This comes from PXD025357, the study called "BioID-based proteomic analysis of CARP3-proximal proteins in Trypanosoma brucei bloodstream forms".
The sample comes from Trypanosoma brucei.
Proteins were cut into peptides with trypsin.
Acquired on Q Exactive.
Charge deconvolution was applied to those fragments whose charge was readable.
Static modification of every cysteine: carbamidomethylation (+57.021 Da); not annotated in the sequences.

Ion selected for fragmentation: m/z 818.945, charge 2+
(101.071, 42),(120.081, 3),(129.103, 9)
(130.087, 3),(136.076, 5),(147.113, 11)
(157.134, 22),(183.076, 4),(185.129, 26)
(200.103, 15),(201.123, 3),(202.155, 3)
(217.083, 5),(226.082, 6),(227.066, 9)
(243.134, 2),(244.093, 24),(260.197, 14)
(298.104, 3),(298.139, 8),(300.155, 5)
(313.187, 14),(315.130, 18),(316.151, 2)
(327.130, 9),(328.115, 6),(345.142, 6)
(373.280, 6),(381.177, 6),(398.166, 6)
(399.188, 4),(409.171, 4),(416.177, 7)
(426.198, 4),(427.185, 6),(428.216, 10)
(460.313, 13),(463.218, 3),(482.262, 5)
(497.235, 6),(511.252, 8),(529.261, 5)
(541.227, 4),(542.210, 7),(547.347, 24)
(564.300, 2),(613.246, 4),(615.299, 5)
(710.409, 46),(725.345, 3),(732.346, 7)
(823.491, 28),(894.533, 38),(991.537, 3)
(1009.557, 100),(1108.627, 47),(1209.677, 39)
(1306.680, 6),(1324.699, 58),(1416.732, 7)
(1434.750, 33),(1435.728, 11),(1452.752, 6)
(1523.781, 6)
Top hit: IAQDTVDALYSSLLK
Match confidence: very high, 99%
Cleavages seen: 13 of 14
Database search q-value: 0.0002
Protein match: Glycerol-3-phosphate dehydrogenase (Tb11.02.5280, Q384S7)
Position in protein: 444-458
Neutral mass: 1635.875 Da
Peak identities:
mz,ion
101.071,imm. Q
129.103,y1-H2O
130.087,y1-NH3
136.076,imm. Y
147.113,y1
157.134,a2
185.129,b2
200.103,internal AQ
201.123,internal TV
217.083,internal DT
244.093,internal QD
260.197,y2
298.139,internal DTV-H2O
300.155,internal DAL
313.187,b3
315.130,internal AQD
316.151,internal DTV
327.130,internal QDT-H2O
345.142,internal QDT
373.280,y3
416.177,internal AQDT
428.216,b4
460.313,y4
463.218,internal DALY
511.252,b5-H2O
529.261,b5
547.347,y5
710.409,y6
725.345,b7-H2O
823.491,y7
894.533,y8
991.537,y9-H2O
1009.557,y9
1108.627,y10
1209.677,y11
1306.680,y12-H2O
1324.699,y12
1434.750,y13-H2O
1435.728,y13-NH3
1452.752,y13